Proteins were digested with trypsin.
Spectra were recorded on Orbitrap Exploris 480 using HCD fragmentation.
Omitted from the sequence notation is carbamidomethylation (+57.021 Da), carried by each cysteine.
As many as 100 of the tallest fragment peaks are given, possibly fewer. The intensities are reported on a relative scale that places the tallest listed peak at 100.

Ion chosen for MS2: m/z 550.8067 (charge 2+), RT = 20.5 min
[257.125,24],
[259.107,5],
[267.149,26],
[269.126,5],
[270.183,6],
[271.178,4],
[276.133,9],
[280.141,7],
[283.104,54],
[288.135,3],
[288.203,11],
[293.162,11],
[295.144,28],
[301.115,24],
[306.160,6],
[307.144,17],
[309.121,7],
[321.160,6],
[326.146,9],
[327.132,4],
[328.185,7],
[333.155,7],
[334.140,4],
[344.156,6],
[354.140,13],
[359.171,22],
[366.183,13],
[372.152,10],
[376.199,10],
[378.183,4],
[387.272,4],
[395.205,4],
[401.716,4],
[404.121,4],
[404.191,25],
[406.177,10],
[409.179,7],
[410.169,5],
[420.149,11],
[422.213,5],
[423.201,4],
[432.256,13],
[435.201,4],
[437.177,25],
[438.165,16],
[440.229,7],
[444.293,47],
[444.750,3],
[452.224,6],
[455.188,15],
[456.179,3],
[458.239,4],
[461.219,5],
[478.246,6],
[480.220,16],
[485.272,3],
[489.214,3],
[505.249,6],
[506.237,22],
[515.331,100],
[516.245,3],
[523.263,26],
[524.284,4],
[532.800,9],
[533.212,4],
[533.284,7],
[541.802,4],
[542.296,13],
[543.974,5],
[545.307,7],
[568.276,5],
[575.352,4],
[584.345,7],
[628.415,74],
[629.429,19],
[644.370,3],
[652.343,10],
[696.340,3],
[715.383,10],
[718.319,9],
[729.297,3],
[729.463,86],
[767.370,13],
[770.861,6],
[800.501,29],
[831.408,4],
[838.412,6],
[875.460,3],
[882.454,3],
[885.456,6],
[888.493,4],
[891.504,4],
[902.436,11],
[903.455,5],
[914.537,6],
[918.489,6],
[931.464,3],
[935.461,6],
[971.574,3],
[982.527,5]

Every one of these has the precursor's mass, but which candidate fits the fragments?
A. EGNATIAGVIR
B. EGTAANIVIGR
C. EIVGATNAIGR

EGNATIAGVIR, choice A.

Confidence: 99%
Fragment assignments: y5 515.331, y7 729.463, y6 628.415, b3-H2O 283.104, y4 444.293, y8 800.501, b3 301.115, b5-H2O 455.188, b4-H2O 354.140, parent-NH3²⁺ 542.296, y2 288.203, b4 372.152, a4 344.156, y9 914.537, int. GVI 270.183, b6-H2O 568.276, parent-H2O²⁺ 541.802, y3 387.272, y2-NH3 271.178, y10 971.574
Probably co-isolated: AGDKLVMPADGYGVTR (3+), giving y4 432.256, b5 485.272, b6 584.345, y6 652.343, b7 715.383, y7 767.370, y8 838.412, y9 935.461